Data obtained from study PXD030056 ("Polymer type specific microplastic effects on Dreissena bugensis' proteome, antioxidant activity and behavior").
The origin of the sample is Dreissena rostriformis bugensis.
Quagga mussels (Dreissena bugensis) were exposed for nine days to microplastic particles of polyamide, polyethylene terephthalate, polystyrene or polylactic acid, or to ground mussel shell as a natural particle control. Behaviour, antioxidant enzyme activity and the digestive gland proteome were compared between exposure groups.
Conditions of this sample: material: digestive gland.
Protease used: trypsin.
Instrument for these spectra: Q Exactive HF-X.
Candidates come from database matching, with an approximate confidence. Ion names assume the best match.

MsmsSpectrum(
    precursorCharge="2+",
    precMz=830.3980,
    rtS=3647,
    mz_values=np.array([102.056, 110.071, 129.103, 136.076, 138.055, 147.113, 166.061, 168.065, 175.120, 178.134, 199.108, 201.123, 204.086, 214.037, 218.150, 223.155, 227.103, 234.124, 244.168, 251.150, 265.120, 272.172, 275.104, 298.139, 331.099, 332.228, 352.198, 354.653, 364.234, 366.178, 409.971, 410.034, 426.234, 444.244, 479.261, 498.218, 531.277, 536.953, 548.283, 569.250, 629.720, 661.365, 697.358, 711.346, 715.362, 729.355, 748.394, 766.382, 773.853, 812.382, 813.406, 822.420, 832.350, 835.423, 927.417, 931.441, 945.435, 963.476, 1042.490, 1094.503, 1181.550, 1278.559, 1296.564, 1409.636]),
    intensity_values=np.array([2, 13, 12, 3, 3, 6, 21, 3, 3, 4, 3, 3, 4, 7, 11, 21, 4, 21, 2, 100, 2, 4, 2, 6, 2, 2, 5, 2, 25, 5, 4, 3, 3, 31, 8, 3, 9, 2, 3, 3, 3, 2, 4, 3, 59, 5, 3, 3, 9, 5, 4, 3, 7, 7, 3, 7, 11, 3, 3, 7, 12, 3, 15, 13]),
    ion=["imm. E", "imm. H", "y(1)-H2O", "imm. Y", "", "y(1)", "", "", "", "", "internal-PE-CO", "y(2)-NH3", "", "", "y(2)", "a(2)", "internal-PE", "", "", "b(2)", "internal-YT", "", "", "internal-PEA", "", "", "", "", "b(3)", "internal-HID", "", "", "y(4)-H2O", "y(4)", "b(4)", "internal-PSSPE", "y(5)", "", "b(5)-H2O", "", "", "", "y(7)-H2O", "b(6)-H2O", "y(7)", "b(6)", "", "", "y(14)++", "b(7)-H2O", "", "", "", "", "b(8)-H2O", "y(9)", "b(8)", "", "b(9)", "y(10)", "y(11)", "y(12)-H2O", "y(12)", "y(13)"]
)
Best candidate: LHIDSYTDPSSPEAK (99%)
PTMs: none
Precursor mass error: +1.6 ppm
Backbone bonds with an ion: 12 of 14
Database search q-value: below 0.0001
From protein: Arf-GAP domain-containing protein (DPMN_051892, A0A9D4CK80)
Measured neutral mass: 1658.781 Da
Order taken from the database: T7-D8, P12-E13